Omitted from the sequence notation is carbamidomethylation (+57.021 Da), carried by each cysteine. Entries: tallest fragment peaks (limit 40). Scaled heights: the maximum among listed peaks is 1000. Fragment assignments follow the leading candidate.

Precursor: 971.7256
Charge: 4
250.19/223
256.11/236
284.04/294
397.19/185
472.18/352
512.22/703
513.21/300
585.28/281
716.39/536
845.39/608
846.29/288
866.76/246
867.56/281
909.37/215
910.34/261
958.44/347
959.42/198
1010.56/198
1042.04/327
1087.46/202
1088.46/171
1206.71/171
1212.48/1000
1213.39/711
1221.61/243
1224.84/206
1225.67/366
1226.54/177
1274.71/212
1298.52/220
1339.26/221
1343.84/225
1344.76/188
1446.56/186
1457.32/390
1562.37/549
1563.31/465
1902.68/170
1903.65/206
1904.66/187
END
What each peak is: none
Likeliest peptide: no reliable match

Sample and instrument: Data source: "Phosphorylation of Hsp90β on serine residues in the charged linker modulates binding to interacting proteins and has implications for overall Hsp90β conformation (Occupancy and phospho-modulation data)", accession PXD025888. Organism of origin: Homo sapiens. The spectra were recorded on Orbitrap Fusion. MS2 resolution: low (0.5 m/z tolerance).